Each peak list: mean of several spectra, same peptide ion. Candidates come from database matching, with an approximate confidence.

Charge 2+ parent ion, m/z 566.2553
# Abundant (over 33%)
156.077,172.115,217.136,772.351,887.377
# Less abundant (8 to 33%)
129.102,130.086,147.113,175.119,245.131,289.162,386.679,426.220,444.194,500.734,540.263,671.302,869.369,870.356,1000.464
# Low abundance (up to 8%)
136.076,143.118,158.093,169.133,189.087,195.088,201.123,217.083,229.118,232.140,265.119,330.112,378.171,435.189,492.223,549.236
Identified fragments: 175.119 is y1, 232.140 is y2, 289.162 is y3, 426.220 is y4, 540.263 is y5, 671.302 is y6, 772.351 is y7, 386.679 is y7^2, 887.377 is y8, 444.194 is y8^2, 1000.464 is y9, 500.734 is y9^2, 245.131 is b2, 158.093 is y1-17, 869.369 is y8-18, 870.356 is y8-17, 435.189 is y8-18^2, 492.223 is y9-17^2, 217.136 is a2, 189.087 is DT-28 internal, 195.088 is HG internal, 201.123 is LD-28 internal, 217.083 is DT internal, 229.118 is LD internal
Assignment: MLDTMNHGGR (secure)
Mods: none | Molecular formula: C44H74N16O15S2 | Protein match: L-threonine 3-dehydrogenase (tdh, P07913) | Protein's organism: Escherichia coli

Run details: The biological material was derived from Escherichia coli. The peptide ions were fragmented by HCD.